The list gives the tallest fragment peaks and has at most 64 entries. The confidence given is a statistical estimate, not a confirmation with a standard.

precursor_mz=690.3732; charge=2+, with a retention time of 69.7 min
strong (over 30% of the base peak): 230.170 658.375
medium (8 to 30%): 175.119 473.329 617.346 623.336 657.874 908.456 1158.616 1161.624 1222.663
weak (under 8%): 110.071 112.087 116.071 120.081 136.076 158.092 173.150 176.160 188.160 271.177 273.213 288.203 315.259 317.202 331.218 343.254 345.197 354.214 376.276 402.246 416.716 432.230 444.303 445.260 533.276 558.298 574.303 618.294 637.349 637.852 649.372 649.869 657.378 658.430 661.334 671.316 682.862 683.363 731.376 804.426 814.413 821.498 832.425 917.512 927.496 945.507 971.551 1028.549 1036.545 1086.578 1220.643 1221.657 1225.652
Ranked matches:
* [+229.1629]-DSGELTLM[+15.9949]LR (99%)
Modifications: a TMT 6/10/11-plex tag on the N-terminus and oxidation on M8; Elemental formula: C55[13C]4H103N14[15N]O20S; Precursor error: -0.8 ppm; Matched intensity: 52%; Protein: Extracellular solute-binding protein, family 3 (Synpcc7942_0076, Q31S61); Organism: Synechococcus elongatus; Measured neutral mass: 1378.732 Da; Order not fixed by the main ion series: G3-E4
Peaks accounted for: p-CH4SO²⁺ = 658.375, whole tag = 230.170, y1 = 175.119, b6 = 832.425, b4 = 618.294, b1 = 345.197, y9-CH4SO = 971.551, b5 = 731.376, a1 = 317.202, b7 = 945.507, y2 = 288.203, y1-NH3 = 158.092, y2-NH3 = 271.177, a7 = 917.512, b6-H2O = 814.413, b8-CH4SO = 1028.549, imm. R-NH3 = 112.087, b2 = 432.230, y5 = 649.372, b7-H2O = 927.496, a6 = 804.426
Likely interfering peptide: [+229.1629]-LTLTYPASAGR, charge 2, m/z 689.90; its peaks: b2 = 444.303, y6 = 558.298, b4 = 658.430, b5 = 821.498, y10 = 1036.545

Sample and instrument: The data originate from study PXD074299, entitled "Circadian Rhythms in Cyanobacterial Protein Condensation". Species of origin: Synechococcus elongatus PCC 7942 = FACHB-805. Conditions of this sample: strain: PCC 7942; time: dawn; extract: soluble supernatant fraction. The proteins were cleaved with trypsin. Peptides were fragmented with HCD and the spectra were recorded on Orbitrap Fusion Lumos.